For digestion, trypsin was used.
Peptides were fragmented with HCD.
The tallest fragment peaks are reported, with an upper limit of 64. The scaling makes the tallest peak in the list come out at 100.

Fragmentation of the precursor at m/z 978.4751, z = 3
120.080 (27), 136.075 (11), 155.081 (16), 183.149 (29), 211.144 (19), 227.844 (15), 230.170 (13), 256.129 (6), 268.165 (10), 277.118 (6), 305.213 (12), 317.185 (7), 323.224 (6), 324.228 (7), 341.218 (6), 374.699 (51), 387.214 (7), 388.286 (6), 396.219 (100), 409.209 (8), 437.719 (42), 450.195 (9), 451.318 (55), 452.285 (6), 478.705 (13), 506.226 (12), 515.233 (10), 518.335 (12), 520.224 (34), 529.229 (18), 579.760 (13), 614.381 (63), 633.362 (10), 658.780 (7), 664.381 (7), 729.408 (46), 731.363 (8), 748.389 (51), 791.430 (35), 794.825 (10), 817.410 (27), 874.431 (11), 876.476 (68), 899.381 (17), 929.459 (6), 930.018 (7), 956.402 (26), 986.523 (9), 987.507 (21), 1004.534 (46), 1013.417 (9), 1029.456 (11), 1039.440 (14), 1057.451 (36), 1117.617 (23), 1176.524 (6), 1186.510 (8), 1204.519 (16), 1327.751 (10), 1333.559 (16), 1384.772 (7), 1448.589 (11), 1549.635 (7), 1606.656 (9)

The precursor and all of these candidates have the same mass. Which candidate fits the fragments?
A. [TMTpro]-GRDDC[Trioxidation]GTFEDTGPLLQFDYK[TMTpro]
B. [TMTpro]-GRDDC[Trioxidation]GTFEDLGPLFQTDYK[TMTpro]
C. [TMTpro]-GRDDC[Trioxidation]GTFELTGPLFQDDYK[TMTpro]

A, [TMTpro]-GRDDC[Trioxidation]GTFEDTGPLLQFDYK[TMTpro]. The number of matched b and y ions is 25 for A, 17 for B and 16 for C.

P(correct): 90%
Annotation: immonium F (120.080) | immonium Y (136.075) | internal-GP (155.081) | internal-PL-CO (183.149) | internal-PL (211.144) | internal-TGP (256.129) | internal-GPL (268.165) | internal-FE (277.118) | intact tag (305.213) | b3^2 (317.185) | internal-PLL (324.228) | b4^2 (374.699) | b5^2 (450.195) | y1 (451.318) | internal-PLLQ (452.285) | b6^2 (478.705) | b2 (518.335) | b7-H2O^2 (520.224) | b7^2 (529.229) | y2 (614.381) | b3 (633.362) | y8^2 (664.381) | y3 (729.408) | b4-NH3 (731.363) | b4 (748.389) | b12-H2O^2 (794.825) | y4 (876.476) | b5 (899.381) | b6 (956.402) | y5-H2O (986.523) | y5-NH3 (987.507) | y5 (1004.534) | a7 (1029.456) | b7-H2O (1039.440) | b7 (1057.451) | y6 (1117.617) | a8 (1176.524) | b8-H2O (1186.510) | b8 (1204.519) | y8 (1327.751) | b9 (1333.559) | y9 (1384.772) | b10 (1448.589) | b11 (1549.635) | b12 (1606.656)